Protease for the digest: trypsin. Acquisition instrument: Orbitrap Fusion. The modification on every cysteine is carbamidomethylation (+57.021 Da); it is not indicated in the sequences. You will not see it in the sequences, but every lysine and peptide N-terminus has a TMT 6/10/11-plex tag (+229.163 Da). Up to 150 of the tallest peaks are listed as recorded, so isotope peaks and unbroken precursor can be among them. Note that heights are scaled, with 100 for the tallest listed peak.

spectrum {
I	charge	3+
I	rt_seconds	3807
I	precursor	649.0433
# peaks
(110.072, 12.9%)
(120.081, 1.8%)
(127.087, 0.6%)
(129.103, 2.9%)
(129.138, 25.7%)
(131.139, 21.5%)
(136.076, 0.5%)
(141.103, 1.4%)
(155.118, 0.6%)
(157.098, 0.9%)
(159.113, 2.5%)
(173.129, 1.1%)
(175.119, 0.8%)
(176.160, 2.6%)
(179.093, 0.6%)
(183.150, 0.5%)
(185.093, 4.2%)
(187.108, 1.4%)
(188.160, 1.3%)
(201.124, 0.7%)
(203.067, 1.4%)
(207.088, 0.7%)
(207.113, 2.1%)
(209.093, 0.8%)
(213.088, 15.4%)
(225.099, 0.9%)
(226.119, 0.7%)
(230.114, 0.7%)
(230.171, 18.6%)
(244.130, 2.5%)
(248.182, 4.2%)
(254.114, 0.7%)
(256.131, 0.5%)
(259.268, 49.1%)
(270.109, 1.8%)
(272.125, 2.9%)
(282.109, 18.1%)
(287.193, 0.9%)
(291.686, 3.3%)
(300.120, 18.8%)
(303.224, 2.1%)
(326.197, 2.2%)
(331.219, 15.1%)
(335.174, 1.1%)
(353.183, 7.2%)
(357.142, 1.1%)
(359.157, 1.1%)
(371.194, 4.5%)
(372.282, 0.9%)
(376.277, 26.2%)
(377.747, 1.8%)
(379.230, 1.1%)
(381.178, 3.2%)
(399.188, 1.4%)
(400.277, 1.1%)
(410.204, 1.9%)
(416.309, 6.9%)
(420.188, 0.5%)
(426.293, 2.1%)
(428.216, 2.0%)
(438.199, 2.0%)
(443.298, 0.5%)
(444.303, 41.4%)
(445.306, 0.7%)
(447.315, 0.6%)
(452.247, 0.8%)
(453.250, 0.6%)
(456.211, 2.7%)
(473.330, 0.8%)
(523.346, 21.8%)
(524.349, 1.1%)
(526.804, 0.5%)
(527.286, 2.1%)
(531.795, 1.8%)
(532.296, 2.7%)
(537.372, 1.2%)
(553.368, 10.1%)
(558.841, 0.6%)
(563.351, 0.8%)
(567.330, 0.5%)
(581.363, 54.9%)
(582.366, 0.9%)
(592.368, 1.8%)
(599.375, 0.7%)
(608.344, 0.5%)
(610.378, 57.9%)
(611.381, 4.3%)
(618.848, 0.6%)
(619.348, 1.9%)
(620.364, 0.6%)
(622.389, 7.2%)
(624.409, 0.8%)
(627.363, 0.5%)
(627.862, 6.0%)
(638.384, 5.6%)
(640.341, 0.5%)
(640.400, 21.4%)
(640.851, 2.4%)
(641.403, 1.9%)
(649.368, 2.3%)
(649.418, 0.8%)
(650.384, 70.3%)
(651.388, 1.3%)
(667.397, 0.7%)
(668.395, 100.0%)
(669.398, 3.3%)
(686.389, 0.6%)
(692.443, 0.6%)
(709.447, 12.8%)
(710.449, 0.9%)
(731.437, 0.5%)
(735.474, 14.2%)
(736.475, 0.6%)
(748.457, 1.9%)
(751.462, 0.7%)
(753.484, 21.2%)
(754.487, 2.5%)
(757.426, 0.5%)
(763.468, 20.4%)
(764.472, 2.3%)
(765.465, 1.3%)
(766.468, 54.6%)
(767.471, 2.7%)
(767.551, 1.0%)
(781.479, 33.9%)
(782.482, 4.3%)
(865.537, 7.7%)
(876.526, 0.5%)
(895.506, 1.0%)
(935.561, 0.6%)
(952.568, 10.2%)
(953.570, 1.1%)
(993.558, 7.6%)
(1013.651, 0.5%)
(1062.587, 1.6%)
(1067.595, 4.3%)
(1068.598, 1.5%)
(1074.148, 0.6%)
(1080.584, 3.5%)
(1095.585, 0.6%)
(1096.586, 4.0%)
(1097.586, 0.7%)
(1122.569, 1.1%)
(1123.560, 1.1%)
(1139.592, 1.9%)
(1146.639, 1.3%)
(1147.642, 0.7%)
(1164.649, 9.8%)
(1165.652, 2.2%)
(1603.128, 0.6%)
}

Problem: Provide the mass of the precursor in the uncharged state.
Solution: 1944.108 Da, obtained as 3 × (m/z − 1.00728).

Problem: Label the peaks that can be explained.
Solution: y1 +K at 376.277, y2 +F at 523.346, y3 +S at 610.378, y4 +V at 709.447, y5 +G at 766.468, y6 +V at 865.537, y7 +S at 952.568, y8 +D at 1067.595, y9 +P at 1164.649, b1 +T at 331.219, b2 +I at 444.303, b3 +H at 581.363, b4 +S at 668.395, b5 +I at 781.479, b7 +PD at 993.558, b8 +S at 1080.584, b10²⁺ +VG at 618.848, y3-H2O at 592.368, y5-H2O at 748.457, y9-H2O at 1146.639, b2-H2O at 426.293, b3-H2O at 563.351, b5-H2O at 763.468, b8-H2O at 1062.587, b8-H2O²⁺ at 531.795, a1 at 303.224, a2 at 416.309, a3 at 553.368, a4 at 640.400, a5 at 753.484, VG-CO internal at 129.103, VG internal at 157.098, SV-CO internal at 159.113, SI-CO internal at 173.129, PD-CO internal at 185.093, SV internal at 187.108, SI internal at 201.124, DS internal at 203.067, HS-H2O internal at 207.088, PD internal at 213.088, HS internal at 225.099, SVG-H2O internal at 226.119, SVG internal at 244.130, PDS-H2O internal at 282.109, PDS internal at 300.120, DSVG internal at 359.157, PDSV internal at 399.188, PDSVG internal at 456.211, imm. H at 110.072, imm. F at 120.081, cleaved tag at 230.171, reporter ion at 129.138, reporter ion at 131.139, b2 isotope at 445.306, y2 isotope at 524.349, b3 isotope at 582.366, y3 isotope at 611.381, a4 isotope at 641.403, b4 isotope at 669.398, y4 isotope at 710.449, a5 isotope at 754.487, b5-H2O isotope at 764.472, y5 isotope at 767.471, b5 isotope at 782.482, y7 isotope at 953.570, y8 isotope at 1068.598, y9-H2O isotope at 1147.642, y9 isotope at 1165.652

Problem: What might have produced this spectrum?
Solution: TIHSIPDSVGVSFK - 0.99